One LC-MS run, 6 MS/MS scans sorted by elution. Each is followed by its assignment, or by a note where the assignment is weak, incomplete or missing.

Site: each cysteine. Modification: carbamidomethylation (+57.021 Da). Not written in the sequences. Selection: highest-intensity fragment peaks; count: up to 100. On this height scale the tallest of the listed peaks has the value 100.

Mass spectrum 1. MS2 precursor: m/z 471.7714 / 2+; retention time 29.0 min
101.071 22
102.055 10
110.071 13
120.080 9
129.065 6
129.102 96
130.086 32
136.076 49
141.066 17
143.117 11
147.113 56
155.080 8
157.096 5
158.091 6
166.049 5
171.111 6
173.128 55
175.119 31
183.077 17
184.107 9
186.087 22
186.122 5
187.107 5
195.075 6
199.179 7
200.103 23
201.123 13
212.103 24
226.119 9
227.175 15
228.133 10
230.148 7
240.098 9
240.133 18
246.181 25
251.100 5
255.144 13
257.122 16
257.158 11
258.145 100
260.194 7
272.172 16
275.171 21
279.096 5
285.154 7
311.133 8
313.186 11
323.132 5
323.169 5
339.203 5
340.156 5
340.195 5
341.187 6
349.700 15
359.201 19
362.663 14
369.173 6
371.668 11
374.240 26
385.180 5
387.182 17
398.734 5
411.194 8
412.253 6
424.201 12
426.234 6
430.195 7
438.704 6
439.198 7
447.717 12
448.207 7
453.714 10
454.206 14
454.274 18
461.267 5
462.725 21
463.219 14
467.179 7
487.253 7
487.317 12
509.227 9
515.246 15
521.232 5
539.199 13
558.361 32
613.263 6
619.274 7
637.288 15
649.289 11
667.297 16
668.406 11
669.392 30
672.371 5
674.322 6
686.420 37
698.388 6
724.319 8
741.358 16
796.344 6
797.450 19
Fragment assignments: y1 +R = 175.119, y3 +RR = 487.317, y4 +A = 558.361, y5 +Q = 686.420, b2 +QQ = 257.122, b3 +Q = 385.180, y1-NH3 = 158.091, y5-NH3 = 669.392, y6-NH3 = 797.450, b2-NH3 = 240.098, b4-NH3 = 439.198, a1 = 101.071
Possible peptides:
1. QQQARRR, probability 0.70

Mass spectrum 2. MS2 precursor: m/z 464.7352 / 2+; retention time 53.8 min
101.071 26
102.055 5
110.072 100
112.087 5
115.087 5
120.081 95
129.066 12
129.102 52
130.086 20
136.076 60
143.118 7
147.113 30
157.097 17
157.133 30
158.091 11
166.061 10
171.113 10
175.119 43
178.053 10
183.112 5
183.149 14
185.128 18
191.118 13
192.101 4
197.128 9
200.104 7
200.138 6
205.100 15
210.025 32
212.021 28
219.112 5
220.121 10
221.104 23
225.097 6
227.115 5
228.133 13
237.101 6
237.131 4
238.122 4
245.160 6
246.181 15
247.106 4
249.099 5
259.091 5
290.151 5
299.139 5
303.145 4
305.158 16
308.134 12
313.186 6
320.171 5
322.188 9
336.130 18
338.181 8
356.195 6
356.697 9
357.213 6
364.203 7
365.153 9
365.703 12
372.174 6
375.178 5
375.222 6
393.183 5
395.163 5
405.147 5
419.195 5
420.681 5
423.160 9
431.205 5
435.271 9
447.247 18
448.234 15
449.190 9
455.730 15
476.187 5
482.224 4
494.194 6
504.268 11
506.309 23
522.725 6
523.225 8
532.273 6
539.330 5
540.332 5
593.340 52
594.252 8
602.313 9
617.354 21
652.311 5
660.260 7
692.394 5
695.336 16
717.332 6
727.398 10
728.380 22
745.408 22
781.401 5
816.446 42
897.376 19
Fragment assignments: y1 +R = 175.119, y2 +F = 322.188, y3 +L = 435.271, y4 +A = 506.309, y5 +S = 593.340, y6²⁺ +H = 365.703, b3 +(pyro)-QSH = 336.130, b4 +S = 423.160, b5 +A = 494.194, y1-NH3 = 158.091, y2-NH3 = 305.158, y6-H2O²⁺ = 356.697, b4-H2O = 405.147, b5-H2O = 476.187, a3 = 308.134, precursor-H2O²⁺ = 455.730, Imm-Q = 101.071, Imm-H = 110.072, Imm-R-NH3 = 112.087, Imm-F = 120.081
Possible peptides:
1. (pyro)-QSHSALFR, probability 0.99
PTMs: cyclisation to pyroglutamate on the N-terminus
Elemental formula: C41H61N13O12
Precursor mass error: -0.4 ppm
Source protein: H(+)/Cl(-) exchange transporter 7 (Clcn7, O70496)
Probably co-isolated: IAQLEEVK/2 at m/z 465.27, with y1 = 147.113, b2 = 185.128, y2 = 246.181, b3 = 313.186, y3 = 375.222, y4 = 504.268, y5 = 617.354, y6 = 745.408, y7 = 816.446

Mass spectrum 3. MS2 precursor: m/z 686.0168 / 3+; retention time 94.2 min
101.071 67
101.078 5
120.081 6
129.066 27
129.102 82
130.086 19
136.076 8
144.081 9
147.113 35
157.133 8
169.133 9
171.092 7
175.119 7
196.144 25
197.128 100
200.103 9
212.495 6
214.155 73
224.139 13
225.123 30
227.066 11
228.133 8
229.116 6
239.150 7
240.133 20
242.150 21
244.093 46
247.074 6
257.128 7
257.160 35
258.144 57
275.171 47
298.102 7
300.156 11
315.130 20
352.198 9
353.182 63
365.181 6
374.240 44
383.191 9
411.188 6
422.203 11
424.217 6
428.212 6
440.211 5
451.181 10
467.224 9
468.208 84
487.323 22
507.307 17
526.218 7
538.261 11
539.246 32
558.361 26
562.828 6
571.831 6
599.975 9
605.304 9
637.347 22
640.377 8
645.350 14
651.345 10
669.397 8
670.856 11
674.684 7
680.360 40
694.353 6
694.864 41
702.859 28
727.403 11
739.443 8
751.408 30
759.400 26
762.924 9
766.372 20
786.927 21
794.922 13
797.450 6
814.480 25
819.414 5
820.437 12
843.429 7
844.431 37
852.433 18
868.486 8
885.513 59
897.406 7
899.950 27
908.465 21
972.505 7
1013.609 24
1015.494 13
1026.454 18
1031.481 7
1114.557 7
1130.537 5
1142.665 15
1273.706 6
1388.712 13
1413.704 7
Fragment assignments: y1 +K = 147.113, y2 +Q = 275.171, y3 +V = 374.240, y4 +L = 487.323, y5 +A = 558.361, y7 +QQ = 814.480, y8 +A = 885.513, y9 +K = 1013.609, y9²⁺ = 507.307, y10²⁺ +E = 571.831, y11²⁺ +M(ox) = 645.350, y12²⁺ +D = 702.859, y13²⁺ +I = 759.400, y14²⁺ +A = 794.922, y15²⁺ +D = 852.433, b2 +(pyro)-QI = 225.123, b3 +Q = 353.182, b4 +D = 468.208, b5 +A = 539.246, y1-H2O = 129.102, y1-NH3 = 130.086, y2-H2O = 257.160, y2-NH3 = 258.144, y6-NH3 = 669.397, y7-NH3 = 797.450, y8-NH3 = 868.486, y10-H2O²⁺ = 562.828, y12-NH3²⁺ = 694.353, y13-CH4SO²⁺ = 727.403, y14-CH4SO²⁺ = 762.924, y15-CH4SO²⁺ = 820.437, y15-H2O²⁺ = 843.429, b4-NH3 = 451.181, a2 = 197.128, a4 = 440.211, internal-AQ = 200.103, internal-IQ-CO = 214.155, internal-VQ = 228.133, internal-ID = 229.116, internal-IQ = 242.150, internal-QD = 244.093, internal-DAI = 300.156, internal-QDA = 315.130, internal-IQDA = 428.212, Imm-Q = 101.071
Possible peptides:
1. (pyro)-QIQDAIDM(ox)EKAQQALVQK, probability 0.99
PTMs: cyclisation to pyroglutamate on the N-terminus and oxidation on M8
Elemental formula: C87H146N24O31S
Precursor mass error: -1.0 ppm
Source protein: ATP synthase peripheral stalk subunit b, mitochondrial (Atp5pb, Q9CQQ7)

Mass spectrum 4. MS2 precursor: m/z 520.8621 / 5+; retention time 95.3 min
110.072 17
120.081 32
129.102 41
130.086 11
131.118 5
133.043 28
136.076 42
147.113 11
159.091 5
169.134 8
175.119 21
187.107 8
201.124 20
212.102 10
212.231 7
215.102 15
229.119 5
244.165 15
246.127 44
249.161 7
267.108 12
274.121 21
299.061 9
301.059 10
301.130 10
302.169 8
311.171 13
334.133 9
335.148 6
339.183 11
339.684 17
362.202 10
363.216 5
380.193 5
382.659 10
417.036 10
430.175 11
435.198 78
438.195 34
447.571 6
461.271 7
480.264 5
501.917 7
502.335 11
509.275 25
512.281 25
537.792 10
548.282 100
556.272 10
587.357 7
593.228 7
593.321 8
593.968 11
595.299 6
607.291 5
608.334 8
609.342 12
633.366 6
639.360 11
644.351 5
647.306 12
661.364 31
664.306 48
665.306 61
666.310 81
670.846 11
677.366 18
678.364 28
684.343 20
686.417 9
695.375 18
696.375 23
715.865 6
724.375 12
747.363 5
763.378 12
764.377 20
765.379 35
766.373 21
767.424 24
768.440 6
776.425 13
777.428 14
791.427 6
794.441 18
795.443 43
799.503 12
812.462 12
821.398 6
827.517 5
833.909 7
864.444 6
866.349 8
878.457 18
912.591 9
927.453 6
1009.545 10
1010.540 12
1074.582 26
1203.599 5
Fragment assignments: y1 +K = 147.113, y3 +SQ = 362.202, y4 +V = 461.271, y7 +SDK = 791.427, y8 +S = 878.457, y10 +PV = 1074.582, y10²⁺ = 537.792, y12²⁺ +HE = 670.846, y12³⁺ = 447.571, y13³⁺ +Y = 501.917, y14²⁺ +Y = 833.909, y14³⁺ = 556.272, y15³⁺ +L = 593.968, y16³⁺ +C = 647.306, b3 +RYD = 435.198, b4 +L = 548.282, b5 +L = 661.364, b6 +C = 821.398, y1-H2O = 129.102, y1-NH3 = 130.086, y9-H2O²⁺ = 480.264, b5-NH3 = 644.351, a5 = 633.366, internal-YHE = 430.175, Imm-H = 110.072, Imm-C(cam) = 133.043, Imm-Y = 136.076
Possible peptides:
1. RYDLLCLYYHEPVSSDKVSQK, probability 0.99
PTMs: only the fixed ones
Elemental formula: C116H178N30O36S
Precursor mass error: +0.0 ppm
Source protein: Calsequestrin-2 (Casq2, O09161)
Probably co-isolated: VPTPNVSVVDLTCR/3 at m/z 519.61, with y1 = 175.119, y2 = 335.148, b5 = 509.275, y5 = 664.306, b7 = 695.375, y6 = 763.378, b8 = 794.441

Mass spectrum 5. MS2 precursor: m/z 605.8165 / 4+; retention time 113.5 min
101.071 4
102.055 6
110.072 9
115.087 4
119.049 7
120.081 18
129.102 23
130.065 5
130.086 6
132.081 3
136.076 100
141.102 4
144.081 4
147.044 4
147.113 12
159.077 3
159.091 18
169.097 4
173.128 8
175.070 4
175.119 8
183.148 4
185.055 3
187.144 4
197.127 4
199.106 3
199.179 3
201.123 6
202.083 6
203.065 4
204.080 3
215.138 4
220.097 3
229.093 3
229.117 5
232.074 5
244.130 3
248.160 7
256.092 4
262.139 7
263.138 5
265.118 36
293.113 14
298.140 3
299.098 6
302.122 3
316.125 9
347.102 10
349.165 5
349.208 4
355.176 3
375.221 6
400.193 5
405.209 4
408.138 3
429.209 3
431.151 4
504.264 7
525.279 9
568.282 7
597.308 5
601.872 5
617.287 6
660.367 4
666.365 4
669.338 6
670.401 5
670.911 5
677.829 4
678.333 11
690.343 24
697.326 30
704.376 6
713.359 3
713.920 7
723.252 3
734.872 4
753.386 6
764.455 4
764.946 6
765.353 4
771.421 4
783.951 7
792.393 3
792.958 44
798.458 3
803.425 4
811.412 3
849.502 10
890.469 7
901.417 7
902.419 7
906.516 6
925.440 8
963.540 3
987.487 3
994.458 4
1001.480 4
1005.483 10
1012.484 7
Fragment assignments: y1 +K = 147.113, y2 +T = 248.160, y3 +T = 349.208, y11²⁺ = 601.872, y12²⁺ +H = 670.401, y13²⁺ +S = 713.920, y14²⁺ +T = 764.455, y15²⁺ +G = 792.958, y16²⁺ +L = 849.502, y17²⁺ +N = 906.516, y18²⁺ +N = 963.540, b2 +YE = 293.113, b3 +D = 408.138, b6 +SNN = 723.252, y1-H2O = 129.102, y1-NH3 = 130.086, y15-H2O²⁺ = 783.951, a2 = 265.118, internal-SNN = 316.125, internal-SNNL = 429.209, internal-DSNN = 431.151, Imm-E = 102.055, Imm-H = 110.072, Imm-Y = 136.076
Possible peptides:
1. YEDSNNLGTSHLLRLASSLTTK, probability 0.99
PTMs: none
Elemental formula: C103H170N30O37
Precursor mass error: +1.1 ppm
Source protein: Cytochrome b-c1 complex subunit 2, mitochondrial (Uqcrc2, Q9DB77)

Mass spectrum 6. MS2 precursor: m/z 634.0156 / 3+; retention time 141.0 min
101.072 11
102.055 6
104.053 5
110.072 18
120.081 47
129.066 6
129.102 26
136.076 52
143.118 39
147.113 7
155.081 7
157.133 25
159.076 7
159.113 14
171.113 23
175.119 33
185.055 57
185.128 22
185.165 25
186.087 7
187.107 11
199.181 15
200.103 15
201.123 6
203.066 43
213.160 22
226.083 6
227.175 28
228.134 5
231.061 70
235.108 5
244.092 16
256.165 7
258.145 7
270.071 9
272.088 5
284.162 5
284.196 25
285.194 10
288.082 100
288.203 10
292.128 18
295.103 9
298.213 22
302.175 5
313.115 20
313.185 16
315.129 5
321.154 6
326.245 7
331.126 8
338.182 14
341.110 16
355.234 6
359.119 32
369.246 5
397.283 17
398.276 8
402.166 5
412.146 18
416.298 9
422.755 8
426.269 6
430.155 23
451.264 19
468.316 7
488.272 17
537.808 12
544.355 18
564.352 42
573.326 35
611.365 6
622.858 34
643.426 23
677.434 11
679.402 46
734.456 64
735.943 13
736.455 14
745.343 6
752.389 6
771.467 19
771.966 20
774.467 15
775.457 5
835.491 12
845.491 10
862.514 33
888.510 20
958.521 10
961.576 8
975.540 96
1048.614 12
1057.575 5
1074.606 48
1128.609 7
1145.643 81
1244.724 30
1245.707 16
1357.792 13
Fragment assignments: y1 +R = 175.119, y2 +I = 288.203, y3 +K = 416.298, y4 +Q = 544.355, y5 +V = 643.426, y6 +M = 774.467, y7 +N = 888.510, y8 +S = 975.540, y8²⁺ = 488.272, y9 +V = 1074.606, y9²⁺ = 537.808, y10 +A = 1145.643, y10²⁺ = 573.326, y11 +V = 1244.724, y11²⁺ = 622.858, y12 +L = 1357.792, y12²⁺ = 679.402, y13²⁺ +I = 735.943, y14²⁺ +A = 771.467, y16²⁺ +GA = 835.491, b2 +DD = 231.061, b3 +G = 288.082, b4 +A = 359.119, b5 +A = 430.155, y8-NH3 = 958.521, y9-NH3 = 1057.575, y10-NH3 = 1128.609, b3-H2O = 270.071, b4-H2O = 341.110, b5-H2O = 412.146, a2 = 203.066, a4 = 331.126, internal-GA = 129.066, internal-VA-CO = 143.118, internal-AI-CO = 157.133, internal-VS-CO = 159.113, internal-VA = 171.113, internal-AI = 185.128, internal-LV-CO = 185.165, internal-VS = 187.107, internal-IL-CO = 199.181, internal-GAA = 200.103, internal-LV = 213.160, internal-IL = 227.175, internal-VQ = 228.134, internal-DGA = 244.092, internal-AAI = 256.165, internal-AVS = 258.145, internal-LVA = 284.196, internal-AIL = 298.213, internal-GAAI = 313.185, internal-DGAA = 315.129, internal-ILV = 326.245, internal-AAIL = 369.246, internal-AILV = 397.283, Imm-Q = 101.072, Imm-M = 104.053, y14²⁺ M+1 = 771.966
Possible peptides:
1. DDGAAILVAVSNMVQKIR, probability 0.99
PTMs: none
Elemental formula: C81H142N24O26S
Precursor mass error: +0.1 ppm
Source protein: NADH-ubiquinone oxidoreductase 75 kDa subunit, mitochondrial (Ndufs1, Q91VD9)

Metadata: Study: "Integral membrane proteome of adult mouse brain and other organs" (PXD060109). Sampled organism(s): Mus musculus. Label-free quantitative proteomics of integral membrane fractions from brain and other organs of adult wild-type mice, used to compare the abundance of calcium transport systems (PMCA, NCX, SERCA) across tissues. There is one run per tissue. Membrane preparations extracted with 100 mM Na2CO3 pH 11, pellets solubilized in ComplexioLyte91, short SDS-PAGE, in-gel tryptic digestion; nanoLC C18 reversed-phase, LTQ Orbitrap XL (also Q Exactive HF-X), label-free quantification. Sample details: genotype: wild type; material: heart; extract: integral membrane fraction (carbonate-extracted); time: adult. The digesting enzyme was trypsin.